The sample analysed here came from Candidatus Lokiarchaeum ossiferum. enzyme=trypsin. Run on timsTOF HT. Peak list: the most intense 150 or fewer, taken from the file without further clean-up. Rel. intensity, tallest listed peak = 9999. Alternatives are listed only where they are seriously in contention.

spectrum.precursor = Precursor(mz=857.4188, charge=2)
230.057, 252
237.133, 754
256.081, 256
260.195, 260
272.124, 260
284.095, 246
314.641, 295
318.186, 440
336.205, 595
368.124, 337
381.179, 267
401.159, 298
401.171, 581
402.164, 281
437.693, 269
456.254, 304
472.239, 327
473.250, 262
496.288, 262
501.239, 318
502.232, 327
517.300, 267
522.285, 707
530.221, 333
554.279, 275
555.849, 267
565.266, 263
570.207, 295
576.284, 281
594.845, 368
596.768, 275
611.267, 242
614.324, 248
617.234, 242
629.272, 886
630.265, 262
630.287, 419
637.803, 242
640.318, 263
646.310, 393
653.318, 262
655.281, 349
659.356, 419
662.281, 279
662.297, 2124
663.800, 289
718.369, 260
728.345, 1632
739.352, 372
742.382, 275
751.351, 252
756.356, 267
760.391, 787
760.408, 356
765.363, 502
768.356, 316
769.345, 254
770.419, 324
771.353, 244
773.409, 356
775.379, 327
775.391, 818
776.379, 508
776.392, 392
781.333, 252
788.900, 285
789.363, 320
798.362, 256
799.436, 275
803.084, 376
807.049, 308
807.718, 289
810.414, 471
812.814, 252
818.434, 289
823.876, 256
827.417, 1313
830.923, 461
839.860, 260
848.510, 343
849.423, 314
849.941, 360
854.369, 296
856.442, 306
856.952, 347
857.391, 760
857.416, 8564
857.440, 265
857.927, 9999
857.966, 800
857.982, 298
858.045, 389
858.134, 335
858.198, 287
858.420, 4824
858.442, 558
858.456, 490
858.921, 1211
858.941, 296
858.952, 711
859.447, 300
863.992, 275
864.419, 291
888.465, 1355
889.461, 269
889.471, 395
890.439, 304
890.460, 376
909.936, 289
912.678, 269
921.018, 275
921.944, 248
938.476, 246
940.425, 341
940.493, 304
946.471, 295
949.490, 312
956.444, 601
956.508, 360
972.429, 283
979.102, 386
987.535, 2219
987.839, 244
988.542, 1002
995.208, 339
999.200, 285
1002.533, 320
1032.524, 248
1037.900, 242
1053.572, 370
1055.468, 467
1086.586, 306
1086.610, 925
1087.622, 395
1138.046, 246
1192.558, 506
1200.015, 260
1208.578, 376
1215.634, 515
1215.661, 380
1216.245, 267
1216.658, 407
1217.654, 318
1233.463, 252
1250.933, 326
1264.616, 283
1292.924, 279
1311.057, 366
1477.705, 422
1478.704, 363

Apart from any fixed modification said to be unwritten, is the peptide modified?
No, none.

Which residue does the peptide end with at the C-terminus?
Lysine (K)

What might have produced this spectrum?
HVVWMDWTPACQLK
Estimated confidence: 0.99

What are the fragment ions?
y2 260.195, y6 659.356, y7 760.408, y8 946.471, y10 1192.558, y10++ 596.768, y12 1477.705, y12++ 739.352, y13++ 788.900, b2 237.133, b3 336.205, b4 522.285, b5 653.318, b6 768.356, b8 1055.468, b11++ 663.800, y7-H2O 742.382, b3-H2O 318.186, precursor++ 857.416, y12 isotope 1478.704

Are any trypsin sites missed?
Missed cleavages: none.

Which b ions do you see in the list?
b2, b3, b4, b5, b6, b8 and b11.